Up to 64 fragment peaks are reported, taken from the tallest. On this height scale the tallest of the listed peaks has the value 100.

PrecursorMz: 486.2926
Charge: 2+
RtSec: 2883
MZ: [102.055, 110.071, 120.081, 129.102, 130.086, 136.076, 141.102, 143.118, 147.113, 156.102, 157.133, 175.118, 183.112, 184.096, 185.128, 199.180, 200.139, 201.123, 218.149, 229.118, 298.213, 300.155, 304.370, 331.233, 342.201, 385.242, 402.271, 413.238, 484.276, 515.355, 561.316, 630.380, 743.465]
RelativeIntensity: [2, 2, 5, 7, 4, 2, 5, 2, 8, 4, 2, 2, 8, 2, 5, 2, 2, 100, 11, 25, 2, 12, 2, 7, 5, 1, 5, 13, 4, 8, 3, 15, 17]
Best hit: DLLDLALAK 0.99
Mods: none | Elemental formula: C44H78N10O14 | Calculated mass: 970.5699 Da | Precursor error: +0.8 ppm | Bond coverage: 7 of 8 | Order not shown by the fragments: D1-L2
Peak identities: y1 at 147.113 | y2 at 218.149 | y3 at 331.233 | y4 at 402.271 | y5 at 515.355 | y6 at 630.380 | y7 at 743.465 | b2 at 229.118 | b3 at 342.201 | y1-18 at 129.102 | y1-17 at 130.086 | y2-18 at 200.139 | y4-17 at 385.242 | a2 at 201.123 | internal LA-28 at 157.133 | internal LA at 185.128 | internal LAL at 298.213 | internal DLA at 300.155 | internal LDLA at 413.238

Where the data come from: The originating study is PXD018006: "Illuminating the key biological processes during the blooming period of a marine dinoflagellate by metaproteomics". The sample derives from Prorocentrum donghaiense. Trypsin digestion, Strata-X C18 desalting, high-pH reversed-phase fractionation into 10 fractions, each analysed twice by nano-LC-MS/MS on a Q Exactive HF, data-dependent top-30 acquisition, label-free. Experimental condition: material: cells (field phytoplankton); setting: coastal sea, dinoflagellate bloom area; extract: tryptic peptides, high-pH reversed-phase fraction. Digestion of the proteins employed trypsin. Spectra were acquired by HCD fragmentation; the instrument was Q Exactive HF.